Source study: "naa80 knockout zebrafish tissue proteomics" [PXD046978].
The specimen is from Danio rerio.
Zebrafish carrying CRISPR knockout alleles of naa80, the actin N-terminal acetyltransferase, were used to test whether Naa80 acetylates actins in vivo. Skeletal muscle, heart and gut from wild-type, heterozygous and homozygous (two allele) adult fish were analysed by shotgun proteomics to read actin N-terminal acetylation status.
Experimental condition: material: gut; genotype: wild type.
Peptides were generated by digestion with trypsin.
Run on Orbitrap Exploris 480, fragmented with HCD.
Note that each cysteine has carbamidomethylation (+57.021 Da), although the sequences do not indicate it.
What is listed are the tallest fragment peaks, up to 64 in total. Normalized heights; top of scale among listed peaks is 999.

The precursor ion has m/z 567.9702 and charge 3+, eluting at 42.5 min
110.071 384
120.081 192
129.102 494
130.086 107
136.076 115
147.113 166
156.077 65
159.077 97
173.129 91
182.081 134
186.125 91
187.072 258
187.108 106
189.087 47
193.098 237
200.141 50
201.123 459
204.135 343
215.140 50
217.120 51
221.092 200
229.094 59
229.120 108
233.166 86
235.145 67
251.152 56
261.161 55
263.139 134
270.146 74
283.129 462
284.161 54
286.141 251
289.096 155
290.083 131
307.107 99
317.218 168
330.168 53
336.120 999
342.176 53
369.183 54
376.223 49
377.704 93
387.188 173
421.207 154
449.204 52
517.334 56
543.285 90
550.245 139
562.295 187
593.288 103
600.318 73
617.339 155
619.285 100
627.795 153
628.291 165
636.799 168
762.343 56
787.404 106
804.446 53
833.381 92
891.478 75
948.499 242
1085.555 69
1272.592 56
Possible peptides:
1. KNNIFHGSSAESILGK, 99%
Mods: none
Share of listed intensity explained: 42%
Protein: Microsomal triglyceride transfer protein large subunit (mttp, A0A0R4IVV0)
Observed mass: 1700.889 Da
Residues whose order the peaks leave open: N2-F5, S9-E11
Annotated peaks: 147.11 y1 | 204.14 y2 | 317.22 y3 | 517.33 y5 | 804.45 y8 | 891.48 y9 | 948.50 y10 | 1085.56 y11 | 543.29 y11++ | 787.40 y15++ | 617.34 b5 | 377.70 b6++ | 593.29 b11++ | 1272.59 b12 | 636.80 b12++ | 129.10 y1-H2O | 130.09 y1-NH3 | 186.13 y2-H2O | 187.11 y2-NH3 | 600.32 b5-NH3 | 627.80 b12-H2O++ | 628.29 b12-NH3++ | 562.30 precursor-NH3+++ | 330.17 int. ESI | 342.18 int. NNI | 110.07 immonium H | 120.08 immonium F